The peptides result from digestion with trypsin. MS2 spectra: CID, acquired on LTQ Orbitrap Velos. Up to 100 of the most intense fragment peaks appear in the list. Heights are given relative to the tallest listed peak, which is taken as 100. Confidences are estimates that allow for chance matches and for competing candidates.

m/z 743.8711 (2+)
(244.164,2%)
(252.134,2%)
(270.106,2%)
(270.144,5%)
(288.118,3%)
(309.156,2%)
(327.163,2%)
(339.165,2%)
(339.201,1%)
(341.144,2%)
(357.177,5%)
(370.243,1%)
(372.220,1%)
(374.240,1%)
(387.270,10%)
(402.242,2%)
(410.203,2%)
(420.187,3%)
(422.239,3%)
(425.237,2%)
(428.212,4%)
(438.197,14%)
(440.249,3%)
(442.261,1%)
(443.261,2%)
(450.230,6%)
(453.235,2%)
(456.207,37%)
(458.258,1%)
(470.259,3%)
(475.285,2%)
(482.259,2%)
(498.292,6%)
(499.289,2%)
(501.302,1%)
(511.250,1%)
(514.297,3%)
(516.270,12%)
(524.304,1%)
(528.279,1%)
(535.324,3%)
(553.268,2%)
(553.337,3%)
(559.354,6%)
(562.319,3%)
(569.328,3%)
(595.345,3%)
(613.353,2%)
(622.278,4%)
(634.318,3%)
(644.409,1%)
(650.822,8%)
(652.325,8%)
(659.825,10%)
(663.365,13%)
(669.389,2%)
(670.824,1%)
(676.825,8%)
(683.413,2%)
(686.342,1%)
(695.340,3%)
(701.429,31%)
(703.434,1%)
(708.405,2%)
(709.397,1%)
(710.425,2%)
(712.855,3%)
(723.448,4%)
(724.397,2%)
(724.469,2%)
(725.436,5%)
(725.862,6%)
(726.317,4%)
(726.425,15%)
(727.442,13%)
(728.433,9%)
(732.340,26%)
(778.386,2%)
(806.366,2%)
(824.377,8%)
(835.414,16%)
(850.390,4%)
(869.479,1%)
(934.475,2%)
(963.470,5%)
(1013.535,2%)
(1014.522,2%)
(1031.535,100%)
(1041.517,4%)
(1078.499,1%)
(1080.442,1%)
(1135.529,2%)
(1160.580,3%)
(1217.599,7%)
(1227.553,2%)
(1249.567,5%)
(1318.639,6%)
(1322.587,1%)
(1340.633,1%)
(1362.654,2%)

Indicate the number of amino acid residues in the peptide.
15 residues.

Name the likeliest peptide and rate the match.
PATGEPVGDTSTNLK - 99%

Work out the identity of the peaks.
- y3 +NLK, 374.240
- y4 +T, 475.285
- y5 +S, 562.319
- y6 +T, 663.365
- y7 +D, 778.386
- y8 +G, 835.414
- y9 +V, 934.475
- y10 +P, 1031.535
- y10^2, 516.270
- y11 +E, 1160.580
- y12 +G, 1217.599
- y13 +T, 1318.639
- y13^2, 659.825
- y14^2 +A, 695.340
- b3 +PAT, 270.144
- b4 +G, 327.163
- b5 +E, 456.207
- b6 +P, 553.268
- b7 +V, 652.325
- b9 +GD, 824.377
- b13, 1227.553
- b14 +L, 1340.633
- y4-NH3, 458.258
- y10-H2O, 1013.535
- y10-NH3, 1014.522
- y13-H2O^2, 650.822
- y14-H2O^2, 686.342
- b3-H2O, 252.134
- b4-H2O, 309.156
- b5-H2O, 438.197
- b7-H2O, 634.318
- b9-H2O, 806.366
- a5, 428.212
- int(TGE-H2O), 270.106
- int(TGE), 288.118

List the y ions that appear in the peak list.
y3, y4, y5, y6, y7, y8, y9, y10, y11, y12, y13 and y14.

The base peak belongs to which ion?
For m/z 1031.535, the assignment is y10: the last 10 residues (PVGDTSTNLK), charge 1+.

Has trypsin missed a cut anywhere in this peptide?
No.